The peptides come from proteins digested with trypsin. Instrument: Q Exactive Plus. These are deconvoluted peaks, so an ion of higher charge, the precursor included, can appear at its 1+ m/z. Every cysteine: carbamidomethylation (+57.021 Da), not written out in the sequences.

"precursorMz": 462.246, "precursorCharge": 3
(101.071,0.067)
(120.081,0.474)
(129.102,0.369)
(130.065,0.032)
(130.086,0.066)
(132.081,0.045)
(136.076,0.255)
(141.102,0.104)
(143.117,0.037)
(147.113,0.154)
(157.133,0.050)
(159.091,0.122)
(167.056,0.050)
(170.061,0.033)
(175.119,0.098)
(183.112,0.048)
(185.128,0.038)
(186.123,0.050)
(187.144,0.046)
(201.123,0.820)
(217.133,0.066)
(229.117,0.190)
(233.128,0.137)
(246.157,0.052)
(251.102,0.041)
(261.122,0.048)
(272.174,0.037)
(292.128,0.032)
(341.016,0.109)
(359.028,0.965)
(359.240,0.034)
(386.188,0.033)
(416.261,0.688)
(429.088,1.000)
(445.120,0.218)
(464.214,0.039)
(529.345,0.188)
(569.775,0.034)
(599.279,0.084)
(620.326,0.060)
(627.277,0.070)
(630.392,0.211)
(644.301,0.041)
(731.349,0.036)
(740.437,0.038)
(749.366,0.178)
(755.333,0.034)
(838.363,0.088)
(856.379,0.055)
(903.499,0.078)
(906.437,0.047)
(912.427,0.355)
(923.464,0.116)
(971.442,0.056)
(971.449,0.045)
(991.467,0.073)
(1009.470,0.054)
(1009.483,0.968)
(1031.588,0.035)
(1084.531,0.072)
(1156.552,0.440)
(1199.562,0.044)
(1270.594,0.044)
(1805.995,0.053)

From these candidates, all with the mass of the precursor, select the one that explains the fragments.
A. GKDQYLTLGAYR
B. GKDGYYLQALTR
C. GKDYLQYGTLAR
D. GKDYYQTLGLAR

Option D: GKDYYQTLGLAR.

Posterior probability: 0.99
Peak assignments: immonium Q 101.071, immonium Y 136.076, y1 175.119, b2 186.123, y2 246.157, y3 359.240, y4 416.261, b4 464.214, y5 529.345, a5 599.279, b5 627.277, y6 630.392, y7-H2O 740.437, b6 755.333, b7 856.379, y8-H2O 903.499, b9-NH3 1009.470